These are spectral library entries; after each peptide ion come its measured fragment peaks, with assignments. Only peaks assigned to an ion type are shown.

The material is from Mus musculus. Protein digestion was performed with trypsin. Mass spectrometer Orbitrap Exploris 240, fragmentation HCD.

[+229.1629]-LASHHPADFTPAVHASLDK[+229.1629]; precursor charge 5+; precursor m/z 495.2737
(110.07;999) (imm(H))
(120.08;494) (imm(F))
(141.10;85) (internal-PA-CO)
(169.10;208) (internal-PA)
(181.11;51) (internal-HA-CO)
(209.10;143) (internal-HA)
(230.17;169) (whole tag)
(235.12;35) (internal-HP)
(237.13;71) (internal-VH)
(268.16;52) (internal-PAV)
(284.12;277) (internal-PAD)
(308.17;64) (internal-AVH)
(343.25;65) (b1)
(353.52;122) (b8 3+)
(376.28;336) (y1)
(388.22;315) (b5 2+)
(389.56;45) (y9 3+)
(405.22;105) (internal-PAVH)
(414.29;35) (b2)
(421.18;43) (internal-HPAD)
(431.19;34) (internal-PADF)
(441.25;41) (y6-H2O 2+)
(450.26;222) (y6 2+)
(472.27;93) (b7 2+)
(476.26;68) (internal-PAVHA)
(491.30;249) (y2)
(492.26;31) (b12 3+)
(501.32;114) (b3)
(529.78;813) (b8 2+)
(535.32;38) (y8 2+)
(563.29;36) (internal-PAVHAS)
(583.84;317) (y9 2+)
(603.32;181) (b9 2+)
(604.39;125) (y3)
(610.39;136) (a4)
(620.37;43) (b4-H2O)
(638.38;585) (b4)
(644.84;39) (b10-H2O 2+)
(691.42;397) (y4)
(747.45;87) (a5)
(762.46;368) (y5)
(775.44;248) (b5)
(899.51;99) (y6)
Certainty: 99%

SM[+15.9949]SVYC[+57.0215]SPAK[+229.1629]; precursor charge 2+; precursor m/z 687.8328
(133.04;27) (imm(C(cam)))
(136.08;117) (imm(Y))
(159.11;50) (internal-SV-CO)
(171.08;79) (b2-CH4SO)
(187.11;35) (internal-SV)
(217.06;40) (b2-H2O)
(230.17;152) (whole tag)
(235.07;532) (b2)
(248.07;18) (internal-C[+57.0215]S)
(258.11;85) (b3-CH4SO)
(304.10;545) (b3-H2O)
(316.13;23) (internal-M[+15.9949]SV-H2O)
(322.11;268) (b3)
(324.10;39) (internal-YC[+57.0215])
(332.16;22) (internal-SVY-H2O)
(334.14;36) (internal-M[+15.9949]SV)
(350.17;31) (internal-SVY)
(376.28;351) (y1)
(393.18;75) (a4)
(403.16;233) (b4-H2O)
(411.13;20) (internal-YC[+57.0215]S)
(421.17;42) (b4)
(447.31;87) (y2)
(544.36;999) (y3)
(613.39;41) (y4-H2O)
(631.40;668) (y4)
(773.42;20) (y5-H2O)
(774.40;43) (y5-NH3)
(791.43;486) (y5)
(936.48;18) (y6-H2O)
(954.49;573) (y6)
(1053.56;53) (y7)
(1140.59;77) (y8)
Certainty: 99%

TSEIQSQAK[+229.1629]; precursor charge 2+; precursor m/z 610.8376
(161.09;95) (a2)
(171.08;358) (b2-H2O)
(189.09;185) (b2)
(198.09;33) (internal-QS-H2O)
(199.07;121) (internal-SE-H2O)
(215.14;95) (internal-EI-CO)
(216.10;51) (internal-QS)
(217.08;66) (internal-SE)
(225.12;76) (internal-EI-H2O)
(230.17;120) (whole tag)
(242.15;94) (internal-IQ)
(243.13;33) (internal-EI)
(300.12;637) (b3-H2O)
(312.16;24) (internal-SEI-H2O)
(318.13;418) (b3)
(326.15;19) (internal-QSQ-H2O)
(329.18;28) (internal-IQS)
(330.17;37) (internal-SEI)
(344.16;17) (internal-QSQ)
(353.18;27) (internal-EIQ-H2O)
(371.19;14) (internal-EIQ)
(376.28;385) (y1)
(386.73;88) (y5-H2O 2+)
(403.22;56) (a4)
(413.20;32) (b4-H2O)
(431.21;79) (b4)
(447.31;635) (y2)
(541.26;21) (b5-H2O)
(557.36;19) (y3-H2O)
(558.34;114) (y3-NH3)
(575.37;314) (y3)
(644.39;48) (y4-H2O)
(645.37;51) (y4-NH3)
(662.40;999) (y4)
(772.45;105) (y5-H2O)
(773.43;265) (y5-NH3)
(790.46;528) (y5)
(903.54;129) (y6)
(1032.59;20) (y7)
Certainty: 99%

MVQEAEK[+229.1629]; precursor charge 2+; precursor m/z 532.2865
(173.09;43) (internal-EA-CO)
(183.08;36) (internal-EA-H2O)
(201.09;131) (internal-EA)
(203.12;999) (a2)
(228.13;122) (internal-VQ)
(230.11;111) (internal-QE-CO)
(230.17;490) (whole tag)
(231.12;213) (b2)
(240.10;117) (internal-QE-H2O)
(258.11;155) (internal-QE)
(311.13;55) (internal-QEA-H2O)
(329.15;65) (internal-QEA)
(359.17;115) (b3)
(376.28;781) (y1)
(408.23;508) (y5-H2O 2+)
(487.31;173) (y2-H2O)
(505.32;587) (y2)
(558.34;42) (y3-H2O)
(576.36;970) (y3)
(687.39;143) (y4-H2O)
(705.40;716) (y4)
(815.45;76) (y5-H2O)
(816.43;306) (y5-NH3)
(833.46;275) (y5)
(932.53;41) (y6)
Certainty: 99%

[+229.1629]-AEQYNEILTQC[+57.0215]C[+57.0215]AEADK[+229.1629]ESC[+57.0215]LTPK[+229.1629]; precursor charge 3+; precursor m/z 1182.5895
(230.17;575) (whole tag)
(244.09;29) (internal-NE)
(273.21;74) (a1)
(301.21;131) (b1)
(376.28;124) (y1)
(402.25;62) (a2)
(430.25;243) (b2)
(473.33;999) (y2)
(530.31;67) (a3)
(558.31;274) (b3)
(574.38;186) (y3)
(687.46;64) (y4)
(693.38;73) (a4)
(710.91;410) (y8 2+)
(721.37;190) (b4)
(768.43;52) (y9 2+)
(803.95;118) (y10 2+)
(807.42;29) (a5)
(835.41;178) (b5)
(847.49;58) (y5)
(868.47;43) (y11 2+)
(903.99;37) (y12 2+)
(934.52;130) (y6)
(936.46;99) (a6)
(964.46;518) (b6)
(984.00;41) (y13 2+)
(1049.55;51) (a7)
(1063.57;69) (y7)
(1064.02;67) (y14 2+)
(1077.54;363) (b7)
(1119.54;29) (y15-NH3 2+)
(1128.05;38) (y15 2+)
(1176.58;69) (precursor-H2O 3+)
(1176.92;212) (precursor-NH3 3+)
(1178.57;84) (y16 2+)
(1190.62;231) (b8)
(1235.11;74) (y17 2+)
(1242.10;28) (b17 2+)
(1273.66;37) (b9-H2O)
(1291.67;114) (b9)
(1306.62;39) (b18 2+)
(1419.73;37) (b10)
(1486.70;33) (b21 2+)
(1528.71;41) (b22-NH3 2+)
(1537.22;37) (b22 2+)
Certainty: 99%